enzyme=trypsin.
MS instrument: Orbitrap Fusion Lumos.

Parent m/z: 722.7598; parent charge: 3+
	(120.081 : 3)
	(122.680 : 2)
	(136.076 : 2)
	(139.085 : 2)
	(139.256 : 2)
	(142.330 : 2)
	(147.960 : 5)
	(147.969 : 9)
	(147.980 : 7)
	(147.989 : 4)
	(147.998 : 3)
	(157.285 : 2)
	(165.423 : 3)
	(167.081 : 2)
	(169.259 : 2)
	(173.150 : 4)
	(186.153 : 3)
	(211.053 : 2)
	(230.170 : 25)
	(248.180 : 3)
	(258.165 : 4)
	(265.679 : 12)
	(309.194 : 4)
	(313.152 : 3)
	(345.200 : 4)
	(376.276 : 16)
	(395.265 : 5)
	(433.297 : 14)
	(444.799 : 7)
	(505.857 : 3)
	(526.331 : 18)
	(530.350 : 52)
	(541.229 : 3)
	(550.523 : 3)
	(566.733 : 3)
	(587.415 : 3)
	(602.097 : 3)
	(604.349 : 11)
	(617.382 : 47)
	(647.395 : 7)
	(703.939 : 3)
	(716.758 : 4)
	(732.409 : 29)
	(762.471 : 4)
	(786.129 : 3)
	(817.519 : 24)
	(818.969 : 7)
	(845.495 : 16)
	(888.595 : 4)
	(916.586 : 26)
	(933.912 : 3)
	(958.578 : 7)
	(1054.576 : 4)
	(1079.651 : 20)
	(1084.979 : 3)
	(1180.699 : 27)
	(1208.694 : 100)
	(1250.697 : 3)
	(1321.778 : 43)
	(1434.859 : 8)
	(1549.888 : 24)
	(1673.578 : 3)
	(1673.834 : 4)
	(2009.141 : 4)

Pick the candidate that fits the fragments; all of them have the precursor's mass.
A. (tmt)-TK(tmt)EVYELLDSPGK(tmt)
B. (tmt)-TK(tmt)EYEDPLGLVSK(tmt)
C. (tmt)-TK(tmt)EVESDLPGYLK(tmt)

Answer: A
Matched ions (b and y): 17 for A, 2 for B and 4 for C.

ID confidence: 99%
Interpreted peaks: 136.08 immonium Y, 230.17 intact tag, 265.68 y3^2, 309.19 y4^2, 376.28 y1, 433.30 y2, 530.35 y3, 617.38 y4, 716.76 p-H2O^3, 732.41 y5, 817.52 b3, 818.97 b10^2, 845.50 y6, 888.60 a4, 916.59 b4, 958.58 y7, 1079.65 b5, 1180.70 a6, 1208.69 b6, 1321.78 b7, 1434.86 b8, 1549.89 b9